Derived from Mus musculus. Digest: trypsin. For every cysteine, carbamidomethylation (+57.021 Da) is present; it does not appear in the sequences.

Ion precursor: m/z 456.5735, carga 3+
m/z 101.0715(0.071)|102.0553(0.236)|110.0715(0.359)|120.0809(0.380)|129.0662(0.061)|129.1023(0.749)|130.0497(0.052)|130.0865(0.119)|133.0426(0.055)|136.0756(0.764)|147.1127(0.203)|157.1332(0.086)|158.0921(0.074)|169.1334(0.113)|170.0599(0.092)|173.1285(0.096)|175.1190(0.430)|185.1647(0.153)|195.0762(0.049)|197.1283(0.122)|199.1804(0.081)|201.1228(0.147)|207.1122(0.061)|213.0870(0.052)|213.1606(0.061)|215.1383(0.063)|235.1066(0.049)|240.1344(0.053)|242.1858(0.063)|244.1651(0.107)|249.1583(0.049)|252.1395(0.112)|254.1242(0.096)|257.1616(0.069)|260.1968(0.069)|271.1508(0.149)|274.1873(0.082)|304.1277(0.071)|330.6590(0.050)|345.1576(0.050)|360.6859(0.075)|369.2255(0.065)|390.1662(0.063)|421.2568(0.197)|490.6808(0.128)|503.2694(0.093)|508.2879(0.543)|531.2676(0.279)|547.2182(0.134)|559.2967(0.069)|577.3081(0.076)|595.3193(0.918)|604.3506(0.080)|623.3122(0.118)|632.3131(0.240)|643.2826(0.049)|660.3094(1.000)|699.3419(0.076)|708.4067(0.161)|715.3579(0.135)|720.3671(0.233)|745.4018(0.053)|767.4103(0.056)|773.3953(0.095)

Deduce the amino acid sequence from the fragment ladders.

For the precursor at m/z 456.5735 in charge state 3+, the neutral mass is 1366.699 Da.

Reading from the C-terminal end, the y series starts at water plus a proton (19.018):
y1 175.1190: +156.1012 = R
y2 274.1873: +99.0683 = V
y3 421.2568: +147.0695 = F
y4 508.2879: +87.0311 = S
y5 595.3193: +87.0314 = S
y6 708.4067: +113.0874 = L/I
From the last y ion up to MH+: 659.30 = a stretch of undetermined residues

b ions in order from the N-terminus, measured from a proton (1.007):
b2 271.1508: +270.1435 = possibly N + R (order not shown)
b4 531.2676: +260.1168 = possibly L/I + M(+15.99), or P + Y (order not shown)
b5 660.3094: +129.0418 = E
b6 773.3953: +113.0859 = L/I

Partial sequence: <270.1435><260.1168>ELSSFVR. Mass does not tell L from I, so L stands for either.

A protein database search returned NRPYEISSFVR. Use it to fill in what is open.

NR accounts for the 270.1435 gap (calc. 270.144).
PY accounts for the 260.1168 gap (calc. 260.116).
Its calculated mass is 1366.699 Da, and the precursor gives 1366.699.

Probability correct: 0.99
Marked peaks: 175.1190: y1, 274.1873: y2, 421.2568: y3, 508.2879: y4, 595.3193: y5, 708.4067: y6, 271.1508: b2, 531.2676: b4, 660.3094: b5, 330.6590: b5++, 773.3953: b6, 158.0921: y1-NH3, 257.1616: y2-NH3, 577.3081: y5-H2O, 254.1242: b2-NH3, 643.2826: b5-NH3, 503.2694: a4, 632.3131: a5, 745.4018: a6, 173.1285: int(IS-CO), 201.1228: int(IS), 207.1122: int(SF-CO), 235.1066: int(SF), 390.1662: int(PYE), 102.0553: imm. E, 120.0809: imm. F, 136.0756: imm. Y